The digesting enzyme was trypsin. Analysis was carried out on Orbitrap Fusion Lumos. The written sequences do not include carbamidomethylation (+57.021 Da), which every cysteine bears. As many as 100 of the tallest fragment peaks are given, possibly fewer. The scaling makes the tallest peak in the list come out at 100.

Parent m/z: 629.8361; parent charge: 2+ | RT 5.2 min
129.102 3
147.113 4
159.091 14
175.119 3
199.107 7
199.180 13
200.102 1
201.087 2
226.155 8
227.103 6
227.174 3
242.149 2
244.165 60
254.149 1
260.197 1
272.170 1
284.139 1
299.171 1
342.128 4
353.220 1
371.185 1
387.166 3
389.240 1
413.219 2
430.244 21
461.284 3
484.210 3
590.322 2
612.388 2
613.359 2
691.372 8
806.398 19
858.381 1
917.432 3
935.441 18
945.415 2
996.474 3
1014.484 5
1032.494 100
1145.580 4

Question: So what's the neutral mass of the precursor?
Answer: Taking the proton mass 1.00728 off the m/z and then multiplying by 2 gives 1257.658 Da.

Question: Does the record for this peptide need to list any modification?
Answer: Nope.

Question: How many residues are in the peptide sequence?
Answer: 11 residues long.

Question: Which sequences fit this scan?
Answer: LLPEDTETGKR
P(correct): 0.99

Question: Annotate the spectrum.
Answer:
- y1, 175.119
- y4, 461.284
- y5, 590.322
- y6, 691.372
- y7, 806.398
- y8, 935.441
- y9, 1032.494
- y10, 1145.580
- b2, 227.174
- y8-H2O, 917.432
- y9-H2O, 1014.484
- a2, 199.180
- internal PE-CO, 199.107
- internal PE, 227.103
- internal PED, 342.128

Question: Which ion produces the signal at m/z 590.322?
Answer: The signal at m/z 590.322 is annotated y5: the last 5 residues (ETGKR), charge 1+.

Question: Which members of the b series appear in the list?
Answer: b2.

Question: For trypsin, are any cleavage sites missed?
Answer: 1, after K10.

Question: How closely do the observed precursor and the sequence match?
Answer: The theoretical m/z is 629.8355, which gives an error of +0.9 ppm.